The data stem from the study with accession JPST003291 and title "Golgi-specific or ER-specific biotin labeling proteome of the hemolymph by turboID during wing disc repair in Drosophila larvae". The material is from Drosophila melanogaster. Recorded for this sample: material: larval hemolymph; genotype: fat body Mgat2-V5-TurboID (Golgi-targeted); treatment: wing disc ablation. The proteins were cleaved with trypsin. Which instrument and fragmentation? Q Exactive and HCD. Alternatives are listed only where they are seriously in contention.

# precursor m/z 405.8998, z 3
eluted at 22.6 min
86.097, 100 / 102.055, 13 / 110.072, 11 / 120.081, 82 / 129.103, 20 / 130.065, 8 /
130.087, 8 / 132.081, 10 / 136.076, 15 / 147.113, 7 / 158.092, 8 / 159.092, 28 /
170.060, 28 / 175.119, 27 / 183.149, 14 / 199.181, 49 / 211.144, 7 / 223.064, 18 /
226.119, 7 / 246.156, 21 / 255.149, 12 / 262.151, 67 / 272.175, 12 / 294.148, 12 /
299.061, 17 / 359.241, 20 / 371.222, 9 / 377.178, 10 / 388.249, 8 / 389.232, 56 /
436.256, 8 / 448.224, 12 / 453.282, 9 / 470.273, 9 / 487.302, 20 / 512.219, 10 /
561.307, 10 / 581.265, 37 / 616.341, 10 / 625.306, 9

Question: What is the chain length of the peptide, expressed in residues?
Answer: 10 amino acid residues.

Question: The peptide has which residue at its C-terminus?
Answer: R = arginine.

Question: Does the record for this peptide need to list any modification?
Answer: Negative.

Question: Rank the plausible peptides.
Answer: NKPIFEQIAR - confident

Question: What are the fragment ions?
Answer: 86.097 [L/I immonium] | 120.081 [F immonium] | 175.119 [y1] | 246.156 [y2] | 359.241 [y3] | 487.302 [y4] | 102.055 [E immonium] | 616.341 [y5] | 470.273 [y4-NH3] | 453.282 [b4] | 436.256 [b4-NH3] | 158.092 [y1-NH3] | 226.119 [b2-NH3]

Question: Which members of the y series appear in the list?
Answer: y1, y2, y3, y4 and y5.

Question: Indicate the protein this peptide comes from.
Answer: Tiggrin (Tig, Q9VMD9), residues 1559 to 1568.

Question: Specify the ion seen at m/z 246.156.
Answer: Assignment for m/z 246.156: y2, i.e. the last 2 residues (AR), charge 1+.